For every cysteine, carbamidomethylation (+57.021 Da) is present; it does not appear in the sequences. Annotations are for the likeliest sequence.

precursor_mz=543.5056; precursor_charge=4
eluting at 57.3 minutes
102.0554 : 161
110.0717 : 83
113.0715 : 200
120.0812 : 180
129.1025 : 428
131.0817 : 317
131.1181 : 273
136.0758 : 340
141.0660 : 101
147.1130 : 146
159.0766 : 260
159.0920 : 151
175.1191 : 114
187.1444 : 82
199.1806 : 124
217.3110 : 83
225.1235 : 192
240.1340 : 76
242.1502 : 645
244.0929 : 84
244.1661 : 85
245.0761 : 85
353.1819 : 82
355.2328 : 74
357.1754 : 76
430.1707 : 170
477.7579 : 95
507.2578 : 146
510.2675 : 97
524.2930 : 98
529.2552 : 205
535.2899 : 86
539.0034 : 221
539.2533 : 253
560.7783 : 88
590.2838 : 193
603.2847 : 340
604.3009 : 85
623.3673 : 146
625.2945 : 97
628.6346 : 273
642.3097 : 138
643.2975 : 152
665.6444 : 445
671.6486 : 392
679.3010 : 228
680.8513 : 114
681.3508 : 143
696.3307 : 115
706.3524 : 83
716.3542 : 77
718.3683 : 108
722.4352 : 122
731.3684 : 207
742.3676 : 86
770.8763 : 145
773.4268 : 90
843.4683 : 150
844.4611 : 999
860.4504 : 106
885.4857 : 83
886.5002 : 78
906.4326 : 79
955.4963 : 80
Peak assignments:
  147.1130 y1
  590.2838 y5
  718.3683 y6
  560.7783 y10(2+)
  642.3097 y11(2+)
  706.3524 y12(2+)
  770.8763 y13(2+)
  628.6346 y16(3+)
  671.6486 y17(3+)
  159.0766 b2
  129.1025 y1-18
  141.0660 b2-18
  131.0817 a2
  539.0034 p-18(4+)
  539.2533 p-17(4+)
  102.0554 imm E
  136.0758 imm Y
Likeliest peptide: GTEDEVEKYSESVKDAQEK (confidence 0.99)
Chemical formula: C90H143N23O39
Theoretical neutral mass: 2169.9914 Da
Error: +0.9 ppm
From protein: Tropomyosin beta chain (Tpm2, P58774)
Protein positions: 52-70
Species: Mus musculus
Precursor neutral mass: 2169.993 Da
Order not fixed by the main ion series: G1-T2, D4-V6, S10-V13, D15-E18

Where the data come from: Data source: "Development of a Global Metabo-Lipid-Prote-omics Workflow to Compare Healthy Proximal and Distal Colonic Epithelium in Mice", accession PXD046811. Taxon: Mus musculus. Experimental condition: genotype: wild type; health: healthy. Proteins were cut into peptides with trypsin. Run on Q Exactive HF-X, fragmented with HCD.